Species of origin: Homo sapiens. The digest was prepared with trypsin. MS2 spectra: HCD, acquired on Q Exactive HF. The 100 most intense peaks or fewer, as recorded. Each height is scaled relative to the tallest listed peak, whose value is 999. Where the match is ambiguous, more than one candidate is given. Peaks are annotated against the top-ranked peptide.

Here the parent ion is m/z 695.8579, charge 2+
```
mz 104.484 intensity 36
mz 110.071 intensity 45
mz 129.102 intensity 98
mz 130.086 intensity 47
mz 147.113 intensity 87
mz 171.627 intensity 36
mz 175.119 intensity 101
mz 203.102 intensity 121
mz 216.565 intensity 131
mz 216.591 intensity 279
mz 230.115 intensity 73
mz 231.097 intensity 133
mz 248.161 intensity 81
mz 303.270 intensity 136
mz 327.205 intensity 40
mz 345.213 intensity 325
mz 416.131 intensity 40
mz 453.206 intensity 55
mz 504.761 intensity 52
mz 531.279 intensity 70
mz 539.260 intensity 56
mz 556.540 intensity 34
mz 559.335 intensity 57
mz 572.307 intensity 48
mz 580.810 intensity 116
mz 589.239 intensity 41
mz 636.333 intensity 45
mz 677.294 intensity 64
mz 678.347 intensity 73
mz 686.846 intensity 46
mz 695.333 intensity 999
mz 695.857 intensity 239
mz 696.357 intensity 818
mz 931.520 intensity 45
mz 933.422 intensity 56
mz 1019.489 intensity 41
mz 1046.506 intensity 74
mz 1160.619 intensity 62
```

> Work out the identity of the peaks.
y1 147.113, y2 248.161, y3 345.213, y5 559.335, y8 931.520, y10 1160.619, y10++ 580.810, b2 231.097, b5 589.239, b8 933.422, b9 1046.506, y1-H2O 129.102, y1-NH3 130.086, y3-H2O 327.205, y10-NH3++ 572.307, y11-H2O++ 636.333, a2 203.102, precursor-H2O++ 686.846, precursor++ 695.857, int. TQ 230.115

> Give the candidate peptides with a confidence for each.
#1 TETQEKN[Deamidated]TLPTK 0.98

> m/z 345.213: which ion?
You are looking at y3 at m/z 345.213, which corresponds to the last 3 residues (PTK), charge 1+.

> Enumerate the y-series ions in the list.
y1, y2, y3, y5, y8 and y10.